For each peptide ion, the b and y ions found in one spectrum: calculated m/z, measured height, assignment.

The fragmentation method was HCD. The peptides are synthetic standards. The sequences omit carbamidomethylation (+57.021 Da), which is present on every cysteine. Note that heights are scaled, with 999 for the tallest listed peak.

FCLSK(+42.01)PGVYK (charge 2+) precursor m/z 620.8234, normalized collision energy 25
147.1128 70 y1
308.1064 709 b2
310.1761 140 y2
421.1904 180 b3
466.2660 10 y4
467.2738 50 y8^2
508.2224 20 b4
547.2892 300 y9^2
563.3188 549 y5
678.3279 80 b5
733.4243 150 y6
820.4564 659 y7
931.4706 20 b8
933.5404 999 y8
1093.5710 50 y9
1094.5339 50 b9

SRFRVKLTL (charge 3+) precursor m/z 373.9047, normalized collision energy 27
132.1019 803 y1
233.1496 285 y2
244.1404 36 b2
274.1586 143 b4^2
323.6928 54 b5^2
387.7403 999 b6^2
438.7869 54 y7^2
444.2823 624 b7^2
494.8062 999 b8^2
646.3784 71 b5
774.4733 18 b6

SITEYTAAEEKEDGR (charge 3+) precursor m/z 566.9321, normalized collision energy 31
175.1190 50 y1
201.1234 300 b2
232.1404 260 y2
302.1711 60 b3
347.1674 50 y3
367.1774 20 y6^2
431.6987 20 y7^2
467.2173 60 y8^2
476.2100 70 y4
502.7358 150 y9^2
553.2596 260 y10^2
604.3049 80 y5
634.7913 629 y11^2
699.3126 210 y12^2
733.3475 110 y6
749.8364 999 y13^2
862.3901 130 y7
933.4272 190 y8
1004.4644 130 y9
1105.5120 120 y10
1268.5753 70 y11

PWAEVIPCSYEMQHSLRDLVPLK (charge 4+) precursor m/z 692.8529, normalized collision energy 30
147.1128 180 y1
260.1969 50 y2
284.1393 300 b2
355.1765 140 b3
357.2496 519 y3
456.3181 40 y4
484.2191 420 b4
569.4021 40 y5
583.2875 859 b5
589.3562 30 y10^2
605.9856 30 y15^3
653.3855 30 y11^2
659.3291 50 y16^3
691.6801 999 y17^3
696.3715 430 b6
718.9058 120 y12^2
729.3748 50 y18^3
783.4271 170 y13^2
793.4243 30 b7
805.4117 50 y20^3
864.9587 170 y14^2
908.4747 330 y15^2
953.4550 40 b8
988.4901 160 y16^2
1037.0165 679 y17^2
1093.5585 30 y18^2

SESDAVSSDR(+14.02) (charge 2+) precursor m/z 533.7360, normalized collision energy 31
189.1346 180 y1
217.0819 639 b2
304.1139 40 b3
391.1936 100 y3
419.1409 40 b4
478.2256 809 y4
490.1780 40 b5
577.2940 500 y5
648.3311 430 y6
763.3581 240 y7
850.3901 999 y8

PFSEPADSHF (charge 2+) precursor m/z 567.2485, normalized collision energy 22
166.0863 50 y1
245.1284 490 b2
303.1452 60 y2
332.1605 130 b3
337.1506 10 y6^2
390.1772 210 y3
461.2031 390 b4
484.7090 240 b9^2
505.2041 30 y4
518.7222 30 y9^2
576.2413 30 y5
673.2940 779 y6
744.3199 150 b7
802.3366 100 y7
831.3519 40 b8
889.3687 999 y8
968.4108 10 b9
1036.4370 240 y9